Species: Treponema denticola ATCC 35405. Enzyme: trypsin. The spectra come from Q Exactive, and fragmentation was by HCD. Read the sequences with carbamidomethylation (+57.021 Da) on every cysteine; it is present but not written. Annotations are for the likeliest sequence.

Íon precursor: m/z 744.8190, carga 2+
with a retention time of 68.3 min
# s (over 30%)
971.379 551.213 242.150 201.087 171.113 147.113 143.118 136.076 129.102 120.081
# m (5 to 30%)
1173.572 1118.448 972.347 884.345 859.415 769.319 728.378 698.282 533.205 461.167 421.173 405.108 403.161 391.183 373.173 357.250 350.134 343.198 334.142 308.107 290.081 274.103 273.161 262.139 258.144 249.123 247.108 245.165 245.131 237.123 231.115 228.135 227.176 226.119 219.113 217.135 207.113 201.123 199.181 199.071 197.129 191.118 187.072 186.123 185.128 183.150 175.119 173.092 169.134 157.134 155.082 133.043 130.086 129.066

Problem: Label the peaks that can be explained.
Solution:
* 120.081 = imm(F)
* 129.102 = y1-H2O
* 130.086 = y1-NH3
* 133.043 = imm(C(cam))
* 143.118 = a2
* 147.113 = y1
* 157.134 = int(LA-CO)
* 171.113 = b2
* 173.092 = int(AE-CO)
* 185.128 = int(LA)
* 187.072 = int(DA)
* 191.118 = int(AF-CO)
* 201.087 = int(AE)
* 219.113 = int(AF)
* 242.150 = b3
* 262.139 = y2
* 274.103 = int(SDA)
* 290.081 = int(CE)
* 308.107 = int(FC)
* 334.142 = int(DAF)
* 350.134 = int(FSD)
* 373.173 = y3-H2O
* 391.183 = y3
* 405.108 = int(CED)
* 421.173 = int(FSDA)
* 533.205 = y4-H2O
* 551.213 = y4
* 698.282 = y5
* 769.319 = y6
* 884.345 = y7
* 971.379 = y8
* 1118.448 = y9

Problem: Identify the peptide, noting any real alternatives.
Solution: GLAEFSDAFCEDK (confidence 0.99)

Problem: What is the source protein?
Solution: Imidazolonepropionase (hutI, Q73RN8), residues 204 to 216.

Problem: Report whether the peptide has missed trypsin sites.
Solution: Missed cleavages: none.

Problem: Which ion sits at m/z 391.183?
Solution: The ion y3 gives the peak at m/z 391.183; it corresponds to the last 3 residues (EDK), charge 1+.